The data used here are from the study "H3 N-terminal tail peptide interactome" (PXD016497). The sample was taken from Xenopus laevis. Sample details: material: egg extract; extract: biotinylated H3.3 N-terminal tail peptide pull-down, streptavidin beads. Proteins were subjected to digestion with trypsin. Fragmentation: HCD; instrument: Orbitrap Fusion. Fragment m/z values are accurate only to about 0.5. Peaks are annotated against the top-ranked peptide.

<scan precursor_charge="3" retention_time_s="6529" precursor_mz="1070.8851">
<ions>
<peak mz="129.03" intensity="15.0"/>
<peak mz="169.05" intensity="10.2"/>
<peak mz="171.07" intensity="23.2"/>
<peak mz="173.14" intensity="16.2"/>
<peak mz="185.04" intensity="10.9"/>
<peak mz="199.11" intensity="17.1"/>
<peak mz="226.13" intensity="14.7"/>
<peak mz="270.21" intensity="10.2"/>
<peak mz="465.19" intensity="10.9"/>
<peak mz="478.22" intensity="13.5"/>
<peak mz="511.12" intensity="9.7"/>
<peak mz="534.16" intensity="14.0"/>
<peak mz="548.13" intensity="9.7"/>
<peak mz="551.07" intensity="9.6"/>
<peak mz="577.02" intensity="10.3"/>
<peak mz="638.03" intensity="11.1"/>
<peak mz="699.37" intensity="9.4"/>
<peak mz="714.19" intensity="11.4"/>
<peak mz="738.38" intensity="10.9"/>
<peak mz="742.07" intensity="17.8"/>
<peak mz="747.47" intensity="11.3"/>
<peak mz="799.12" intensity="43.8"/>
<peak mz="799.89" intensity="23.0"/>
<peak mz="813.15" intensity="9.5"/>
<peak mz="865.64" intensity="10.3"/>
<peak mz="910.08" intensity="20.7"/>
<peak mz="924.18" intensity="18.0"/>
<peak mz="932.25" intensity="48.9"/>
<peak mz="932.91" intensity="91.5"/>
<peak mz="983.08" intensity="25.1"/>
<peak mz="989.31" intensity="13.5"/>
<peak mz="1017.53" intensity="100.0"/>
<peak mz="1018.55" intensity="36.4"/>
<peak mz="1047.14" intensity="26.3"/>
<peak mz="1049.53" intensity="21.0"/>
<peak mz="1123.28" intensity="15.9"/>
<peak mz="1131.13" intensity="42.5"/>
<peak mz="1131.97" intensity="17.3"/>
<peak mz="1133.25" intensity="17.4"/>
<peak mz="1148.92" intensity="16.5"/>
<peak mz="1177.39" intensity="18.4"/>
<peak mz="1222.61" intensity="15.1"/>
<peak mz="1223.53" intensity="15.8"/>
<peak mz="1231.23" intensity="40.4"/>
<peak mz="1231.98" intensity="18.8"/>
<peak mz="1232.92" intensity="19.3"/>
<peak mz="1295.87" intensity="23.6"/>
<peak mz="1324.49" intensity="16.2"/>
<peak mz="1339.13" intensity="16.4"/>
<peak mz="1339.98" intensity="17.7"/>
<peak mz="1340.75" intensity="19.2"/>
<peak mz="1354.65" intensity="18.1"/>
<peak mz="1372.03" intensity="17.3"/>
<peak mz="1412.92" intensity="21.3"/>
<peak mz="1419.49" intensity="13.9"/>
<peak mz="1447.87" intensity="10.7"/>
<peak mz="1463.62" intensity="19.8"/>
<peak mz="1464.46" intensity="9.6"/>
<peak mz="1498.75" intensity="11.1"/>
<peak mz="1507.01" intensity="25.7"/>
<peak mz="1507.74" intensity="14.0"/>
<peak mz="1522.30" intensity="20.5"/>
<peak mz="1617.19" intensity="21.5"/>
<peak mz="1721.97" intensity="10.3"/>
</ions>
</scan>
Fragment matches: a2 = 171.07, b2 = 199.11, y3 = 478.22, b5 = 534.16, b16-H2O++ or y13++ = 799.12, y16++ = 932.91, y17++ = 989.31, y18++ = 1017.53, y20++ = 1131.13, y22++ = 1231.23, y23++ = 1295.87, y24++ = 1339.13, y25++ = 1412.92, y26++ = 1463.62, y27++ = 1507.01
Best match: VVSTFSESLNIGIPAVPTNSFQLESDFRR
Estimated confidence: 90%
Formula: C143H224N38O46; Precursor mass error: -0.7 ppm; Intensity explained: 39%; Bonds covered: 11 of 28; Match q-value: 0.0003